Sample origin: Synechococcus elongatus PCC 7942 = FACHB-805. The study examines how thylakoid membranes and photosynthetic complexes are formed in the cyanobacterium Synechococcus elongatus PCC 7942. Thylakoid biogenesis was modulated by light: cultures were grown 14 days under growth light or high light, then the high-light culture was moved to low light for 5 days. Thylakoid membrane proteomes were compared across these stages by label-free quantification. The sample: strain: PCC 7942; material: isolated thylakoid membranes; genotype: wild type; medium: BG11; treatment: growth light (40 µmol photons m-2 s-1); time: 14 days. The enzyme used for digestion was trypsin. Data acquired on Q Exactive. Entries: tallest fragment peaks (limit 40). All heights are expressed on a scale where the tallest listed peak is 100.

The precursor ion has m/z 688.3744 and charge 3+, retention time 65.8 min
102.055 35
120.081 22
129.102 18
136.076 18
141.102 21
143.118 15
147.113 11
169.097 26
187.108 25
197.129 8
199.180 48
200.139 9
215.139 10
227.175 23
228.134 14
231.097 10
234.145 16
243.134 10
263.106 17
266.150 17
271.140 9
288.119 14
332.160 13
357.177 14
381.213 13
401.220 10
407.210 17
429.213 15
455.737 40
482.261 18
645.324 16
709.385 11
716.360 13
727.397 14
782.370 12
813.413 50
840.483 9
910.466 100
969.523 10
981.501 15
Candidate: LLTEGVNLEIAPPAYTFSK
How sure: near certain, 99%
Other possibilities: none
Mods: none
Precursor mass error: +1.3 ppm
Intensity explained: 90%
Peptide ends: one end was not made by the enzyme
Order not shown by the fragments: T3-N7
Explained peaks:
mz,ion
102.055,E immonium
120.081,F immonium
129.102,y(1)-H2O
136.076,Y immonium
141.102,AP-CO internal
147.113,y(1)
169.097,AP internal
197.129,LT-H2O internal
199.180,a(2)
200.139,NL-CO internal
215.139,LT internal
227.175,b(2)
228.134,NL internal
231.097,TE internal
234.145,y(2)
243.134,LE internal
266.150,APP internal
271.140,GVN internal
288.119,TEG internal
332.160,PAY internal
357.177,NLE internal
381.213,y(3)
407.210,y(7)^2
429.213,PPAY internal
455.737,y(8)^2
482.261,y(4)
645.324,y(5)
709.385,b(7)-H2O
716.360,y(6)
727.397,b(7)
813.413,y(7)
840.483,b(8)
910.466,y(8)
969.523,b(9)
981.501,y(9)